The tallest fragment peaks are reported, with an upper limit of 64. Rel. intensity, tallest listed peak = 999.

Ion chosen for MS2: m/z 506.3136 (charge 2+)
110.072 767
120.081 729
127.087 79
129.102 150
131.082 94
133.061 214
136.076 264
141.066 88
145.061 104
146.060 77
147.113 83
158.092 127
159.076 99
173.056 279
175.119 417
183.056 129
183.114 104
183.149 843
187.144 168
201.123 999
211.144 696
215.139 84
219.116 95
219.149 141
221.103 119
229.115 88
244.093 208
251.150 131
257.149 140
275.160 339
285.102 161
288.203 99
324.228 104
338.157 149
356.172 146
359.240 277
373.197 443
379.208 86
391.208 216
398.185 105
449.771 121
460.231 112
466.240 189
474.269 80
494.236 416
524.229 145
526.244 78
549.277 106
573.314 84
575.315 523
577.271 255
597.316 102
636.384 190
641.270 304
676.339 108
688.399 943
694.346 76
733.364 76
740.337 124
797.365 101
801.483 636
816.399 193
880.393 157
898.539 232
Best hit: IPLITDLAR (99%)
Molecular formula: C46H82N12O13
Theoretical neutral mass: 1010.6124 Da
Precursor mass error: +0.2 ppm
Matched intensity: 33%
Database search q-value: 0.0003
Observed mass: 1010.613 Da
Marked peaks: 175.119 y1; 359.240 y3; 474.269 y4; 575.315 y5; 688.399 y6; 801.483 y7; 898.539 y8; 449.771 y8++; 211.144 b2; 324.228 b3; 158.092 y1-NH3; 183.149 a2

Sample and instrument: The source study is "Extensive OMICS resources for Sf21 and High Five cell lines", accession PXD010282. Species in the dataset: Spodoptera frugiperda and Trichoplusia ni. Sample details: strain: Sf21; material: cells; extract: tryptic peptides, high pH reversed-phase prefractionated; method: MaxQuant Andromeda peak list, HCD FTMS. Protease for the digest: trypsin. The peak lists were processed by MaxQuant, which moves fragments of known charge to their 1+ m/z.